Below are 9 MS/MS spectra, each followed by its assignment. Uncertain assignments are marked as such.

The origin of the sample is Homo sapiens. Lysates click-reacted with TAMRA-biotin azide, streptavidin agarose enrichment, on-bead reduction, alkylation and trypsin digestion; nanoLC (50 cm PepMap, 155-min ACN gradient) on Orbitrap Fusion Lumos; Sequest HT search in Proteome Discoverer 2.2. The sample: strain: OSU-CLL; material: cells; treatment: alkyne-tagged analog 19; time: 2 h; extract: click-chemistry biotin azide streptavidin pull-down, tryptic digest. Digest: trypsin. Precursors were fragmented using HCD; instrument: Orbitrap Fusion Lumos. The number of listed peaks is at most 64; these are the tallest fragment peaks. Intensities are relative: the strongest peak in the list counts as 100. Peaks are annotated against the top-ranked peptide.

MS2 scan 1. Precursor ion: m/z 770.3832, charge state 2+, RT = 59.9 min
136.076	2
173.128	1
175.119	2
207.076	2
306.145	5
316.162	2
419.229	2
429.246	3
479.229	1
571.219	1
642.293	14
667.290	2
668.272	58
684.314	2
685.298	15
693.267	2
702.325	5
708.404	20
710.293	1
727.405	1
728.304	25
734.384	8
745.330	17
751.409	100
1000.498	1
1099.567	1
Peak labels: -
Peptide candidates: no peptide assigned
Neutral mass: 1538.752 Da

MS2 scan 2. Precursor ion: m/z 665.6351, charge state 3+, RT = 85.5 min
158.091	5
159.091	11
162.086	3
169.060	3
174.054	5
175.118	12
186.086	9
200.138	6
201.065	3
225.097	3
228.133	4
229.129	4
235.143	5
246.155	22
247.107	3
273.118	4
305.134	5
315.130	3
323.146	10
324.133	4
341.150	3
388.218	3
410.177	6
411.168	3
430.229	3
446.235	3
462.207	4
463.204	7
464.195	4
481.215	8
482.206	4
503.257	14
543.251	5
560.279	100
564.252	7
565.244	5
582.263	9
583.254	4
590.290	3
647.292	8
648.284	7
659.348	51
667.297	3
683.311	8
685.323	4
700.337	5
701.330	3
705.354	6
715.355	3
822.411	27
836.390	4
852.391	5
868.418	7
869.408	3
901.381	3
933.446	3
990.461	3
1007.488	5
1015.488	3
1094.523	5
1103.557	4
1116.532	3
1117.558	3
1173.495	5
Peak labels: -
Peptide candidates: unassigned
Neutral mass: 1993.883 Da

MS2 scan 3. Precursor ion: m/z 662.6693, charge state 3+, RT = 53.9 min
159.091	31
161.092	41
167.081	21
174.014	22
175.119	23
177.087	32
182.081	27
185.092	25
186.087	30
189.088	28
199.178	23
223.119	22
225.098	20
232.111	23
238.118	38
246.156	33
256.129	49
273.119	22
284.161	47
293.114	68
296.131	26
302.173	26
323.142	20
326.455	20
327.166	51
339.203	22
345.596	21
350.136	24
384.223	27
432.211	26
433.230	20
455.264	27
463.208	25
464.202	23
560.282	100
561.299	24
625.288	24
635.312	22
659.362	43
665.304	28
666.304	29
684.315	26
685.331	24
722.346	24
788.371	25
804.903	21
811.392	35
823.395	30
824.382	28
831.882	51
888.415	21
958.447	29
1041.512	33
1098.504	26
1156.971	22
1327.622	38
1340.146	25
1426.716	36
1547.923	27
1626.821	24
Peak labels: -
Peptide candidates: none found
Neutral mass: 1984.986 Da

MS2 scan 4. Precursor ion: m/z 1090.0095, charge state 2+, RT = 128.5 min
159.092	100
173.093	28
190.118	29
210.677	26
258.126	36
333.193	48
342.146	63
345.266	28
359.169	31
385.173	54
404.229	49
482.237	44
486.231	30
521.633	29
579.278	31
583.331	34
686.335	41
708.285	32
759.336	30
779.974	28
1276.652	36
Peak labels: -
Peptide candidates: not identified
Neutral mass: 2178.004 Da

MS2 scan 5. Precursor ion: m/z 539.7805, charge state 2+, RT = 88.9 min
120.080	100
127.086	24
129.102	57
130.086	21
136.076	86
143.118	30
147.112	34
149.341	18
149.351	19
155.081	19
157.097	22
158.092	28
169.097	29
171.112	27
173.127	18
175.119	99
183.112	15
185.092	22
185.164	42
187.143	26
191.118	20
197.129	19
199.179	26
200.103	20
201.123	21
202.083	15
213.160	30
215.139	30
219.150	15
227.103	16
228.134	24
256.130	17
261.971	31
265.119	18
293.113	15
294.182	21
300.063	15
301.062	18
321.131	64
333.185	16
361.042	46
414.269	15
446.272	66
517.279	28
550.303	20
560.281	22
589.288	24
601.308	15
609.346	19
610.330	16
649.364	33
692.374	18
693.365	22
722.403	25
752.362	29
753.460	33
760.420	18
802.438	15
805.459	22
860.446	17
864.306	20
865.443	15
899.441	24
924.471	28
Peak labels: y1 = 175.119 | y4 = 550.303 | y5 = 649.364 | y7 = 805.459 | y1-NH3 = 158.092 | imm(F) = 120.080
Peptide candidates:
  DGTGVVEFVR: 0.25
  GPSDITGYIR: 0.15
  something else: 0.60
Another sequence also explains some of the peaks.
Neutral mass: 1077.546 Da

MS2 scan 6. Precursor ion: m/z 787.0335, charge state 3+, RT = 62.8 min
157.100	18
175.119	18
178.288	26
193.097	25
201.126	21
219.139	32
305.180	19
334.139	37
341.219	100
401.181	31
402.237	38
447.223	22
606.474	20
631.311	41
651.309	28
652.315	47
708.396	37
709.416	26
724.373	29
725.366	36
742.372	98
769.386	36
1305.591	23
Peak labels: -
Peptide candidates: unassigned
Neutral mass: 2358.079 Da

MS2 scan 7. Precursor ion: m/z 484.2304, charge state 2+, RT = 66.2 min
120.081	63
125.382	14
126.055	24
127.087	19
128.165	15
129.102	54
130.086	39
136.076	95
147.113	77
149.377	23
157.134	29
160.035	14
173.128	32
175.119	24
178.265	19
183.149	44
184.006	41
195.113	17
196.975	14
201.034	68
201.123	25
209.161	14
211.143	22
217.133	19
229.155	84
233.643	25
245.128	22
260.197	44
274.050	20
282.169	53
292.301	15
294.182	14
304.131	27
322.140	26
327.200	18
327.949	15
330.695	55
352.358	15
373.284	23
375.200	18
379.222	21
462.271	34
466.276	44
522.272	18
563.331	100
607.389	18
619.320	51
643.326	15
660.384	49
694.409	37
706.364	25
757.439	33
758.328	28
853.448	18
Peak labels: -
Peptide candidates: unassigned
Neutral mass: 966.446 Da

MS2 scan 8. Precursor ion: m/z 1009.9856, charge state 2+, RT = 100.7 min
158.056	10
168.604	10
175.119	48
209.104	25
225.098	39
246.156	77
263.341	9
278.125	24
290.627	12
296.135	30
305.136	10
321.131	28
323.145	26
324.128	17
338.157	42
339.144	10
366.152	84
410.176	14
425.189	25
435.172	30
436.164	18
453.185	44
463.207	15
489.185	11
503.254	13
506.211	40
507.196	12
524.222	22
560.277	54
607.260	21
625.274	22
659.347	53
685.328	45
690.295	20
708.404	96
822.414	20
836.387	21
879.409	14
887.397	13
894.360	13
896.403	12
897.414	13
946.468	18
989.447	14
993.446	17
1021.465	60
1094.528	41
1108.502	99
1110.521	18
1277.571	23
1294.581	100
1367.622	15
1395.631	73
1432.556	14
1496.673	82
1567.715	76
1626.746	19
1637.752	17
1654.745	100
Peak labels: -
Peptide candidates: unknown
Neutral mass: 2017.957 Da

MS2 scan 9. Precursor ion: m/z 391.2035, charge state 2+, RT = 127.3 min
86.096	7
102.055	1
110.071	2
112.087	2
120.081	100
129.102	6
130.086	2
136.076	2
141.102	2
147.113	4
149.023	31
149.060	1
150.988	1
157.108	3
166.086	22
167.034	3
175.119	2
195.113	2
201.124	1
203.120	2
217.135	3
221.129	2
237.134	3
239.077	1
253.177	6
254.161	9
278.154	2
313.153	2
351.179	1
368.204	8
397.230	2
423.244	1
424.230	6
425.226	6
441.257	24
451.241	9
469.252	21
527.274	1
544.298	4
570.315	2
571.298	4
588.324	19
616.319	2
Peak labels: -
Peptide candidates: no reliable match
Neutral mass: 780.392 Da